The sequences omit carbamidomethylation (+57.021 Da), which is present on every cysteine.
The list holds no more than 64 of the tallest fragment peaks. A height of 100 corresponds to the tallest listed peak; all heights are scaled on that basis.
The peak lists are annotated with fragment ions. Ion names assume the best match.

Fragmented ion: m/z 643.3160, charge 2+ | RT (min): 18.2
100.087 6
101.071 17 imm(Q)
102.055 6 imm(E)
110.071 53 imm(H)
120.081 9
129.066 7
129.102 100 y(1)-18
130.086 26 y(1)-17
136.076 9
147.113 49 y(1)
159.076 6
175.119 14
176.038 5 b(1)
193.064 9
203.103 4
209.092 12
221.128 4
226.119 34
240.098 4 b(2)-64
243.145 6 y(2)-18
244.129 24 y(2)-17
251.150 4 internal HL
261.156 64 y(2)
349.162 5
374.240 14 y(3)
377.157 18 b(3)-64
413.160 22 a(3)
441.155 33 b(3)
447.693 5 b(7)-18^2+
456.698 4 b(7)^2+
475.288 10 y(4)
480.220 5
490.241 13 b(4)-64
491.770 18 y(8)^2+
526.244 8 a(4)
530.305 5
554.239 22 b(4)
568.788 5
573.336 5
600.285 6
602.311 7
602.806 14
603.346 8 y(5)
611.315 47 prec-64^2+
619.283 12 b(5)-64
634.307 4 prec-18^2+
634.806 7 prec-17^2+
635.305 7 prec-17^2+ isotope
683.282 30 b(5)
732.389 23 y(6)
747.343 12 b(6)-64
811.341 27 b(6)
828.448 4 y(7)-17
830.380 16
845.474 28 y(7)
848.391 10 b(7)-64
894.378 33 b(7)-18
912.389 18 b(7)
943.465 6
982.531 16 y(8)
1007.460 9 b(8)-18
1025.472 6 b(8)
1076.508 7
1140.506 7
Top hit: [Formyl]-M[Oxidation]QHLEQTLNK 85%
Modifications: formylation on the N-terminus and oxidation on M1
Elemental formula: C53H88N16O19S
Monoisotopic mass: 1284.6132 Da
Explained intensity: 80%
Bond coverage: 9 of 9
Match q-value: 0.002
Observed mass: 1284.617 Da
Order not shown by the fragments: none

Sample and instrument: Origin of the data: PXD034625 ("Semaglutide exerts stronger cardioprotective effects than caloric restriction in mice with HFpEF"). Sample: Mus musculus. Protein digestion was performed with trypsin. Precursor fragmentation: HCD.